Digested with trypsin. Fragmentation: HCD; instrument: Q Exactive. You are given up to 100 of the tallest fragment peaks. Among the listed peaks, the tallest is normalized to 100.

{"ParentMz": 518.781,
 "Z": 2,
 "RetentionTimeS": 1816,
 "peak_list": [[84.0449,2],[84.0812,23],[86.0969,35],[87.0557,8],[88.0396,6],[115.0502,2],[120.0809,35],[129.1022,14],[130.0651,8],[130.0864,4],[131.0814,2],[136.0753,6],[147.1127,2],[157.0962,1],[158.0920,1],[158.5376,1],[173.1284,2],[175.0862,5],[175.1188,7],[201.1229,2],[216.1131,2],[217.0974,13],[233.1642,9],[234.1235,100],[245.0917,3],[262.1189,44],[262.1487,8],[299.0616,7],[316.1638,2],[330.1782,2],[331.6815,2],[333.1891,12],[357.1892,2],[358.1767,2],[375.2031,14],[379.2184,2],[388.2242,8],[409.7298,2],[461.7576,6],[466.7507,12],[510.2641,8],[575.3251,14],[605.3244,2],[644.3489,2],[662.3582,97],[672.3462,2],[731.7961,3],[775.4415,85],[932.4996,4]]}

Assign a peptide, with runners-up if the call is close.
1. NFISK[GG]ASR | confident

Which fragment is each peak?
mz,ion
175.1188,y1
262.1487,y2
333.1891,y3
575.3251,y4
662.3582,y5
331.6815,y5²⁺
775.4415,y6
388.2242,y6²⁺
461.7576,y7²⁺
262.1189,b2
375.2031,b3
158.0920,y1-NH3
316.1638,y3-NH3
644.3489,y5-H2O
379.2184,y6-H2O²⁺
245.0917,b2-NH3
357.1892,b3-H2O
358.1767,b3-NH3
87.0557,a1
234.1235,a2
510.2641,precursor-NH3²⁺
173.1284,int(IS-CO)
201.1229,int(IS)
330.1782,int(SK[GG])
86.0969,L/I immonium
120.0809,F immonium